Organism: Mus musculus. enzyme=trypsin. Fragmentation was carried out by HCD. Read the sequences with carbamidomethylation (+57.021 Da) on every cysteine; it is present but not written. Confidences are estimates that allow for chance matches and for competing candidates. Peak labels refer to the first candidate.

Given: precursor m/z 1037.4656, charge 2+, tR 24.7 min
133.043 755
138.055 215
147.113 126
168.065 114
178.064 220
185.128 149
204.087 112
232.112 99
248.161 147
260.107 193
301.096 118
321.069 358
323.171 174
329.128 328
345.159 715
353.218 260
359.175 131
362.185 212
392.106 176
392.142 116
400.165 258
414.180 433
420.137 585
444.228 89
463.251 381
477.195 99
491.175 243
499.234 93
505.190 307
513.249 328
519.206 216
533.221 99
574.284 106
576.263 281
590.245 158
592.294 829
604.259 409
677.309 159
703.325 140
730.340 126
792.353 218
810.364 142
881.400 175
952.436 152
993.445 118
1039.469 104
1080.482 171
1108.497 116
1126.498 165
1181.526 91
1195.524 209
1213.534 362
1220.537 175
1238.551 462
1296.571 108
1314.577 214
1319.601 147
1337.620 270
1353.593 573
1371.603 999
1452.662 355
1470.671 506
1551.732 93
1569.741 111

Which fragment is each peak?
[(147.113, "y1"), (248.161, "y2"), (463.251, "y4"), (592.294, "y5"), (810.364, "y6"), (881.400, "y7"), (952.436, "y8"), (1039.469, "y9"), (1126.498, "y10"), (1213.534, "y11"), (1314.577, "y12"), (1371.603, "y13"), (1470.671, "y14"), (1569.741, "y15"), (185.128, "b2"), (345.159, "b3"), (505.190, "b4"), (604.259, "b5"), (703.325, "b6"), (574.284, "y5-H2O"), (792.353, "y6-H2O"), (1108.497, "y10-H2O"), (1195.524, "y11-H2O"), (1296.571, "y12-H2O"), (1353.593, "y13-H2O"), (1452.662, "y14-H2O"), (1551.732, "y15-H2O"), (477.195, "a4"), (576.263, "a5"), (232.112, "internal CV-CO"), (260.107, "internal CV"), (321.069, "internal CC"), (359.175, "internal CVV"), (392.106, "internal ACC"), (420.137, "internal CCV"), (491.175, "internal ACCV"), (519.206, "internal CCVV"), (133.043, "imm. C(cam)")]

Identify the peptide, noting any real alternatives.
LACCVVGTSSSAAW[+31.9898]ESQTK
Est. probability: 0.90

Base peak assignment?
m/z 1371.603 = y13; the last 13 residues (GTSSSAAWESQTK), charge 1+.

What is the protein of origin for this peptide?
Extracellular superoxide dismutase [Cu-Zn] (Sod3, O09164), residues 219 to 237.

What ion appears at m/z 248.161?
The peak at m/z 248.161 is y2: the last 2 residues (TK), charge 1+.

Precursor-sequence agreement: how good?
The computed m/z is 1037.4644; the error is therefore +1.1 ppm.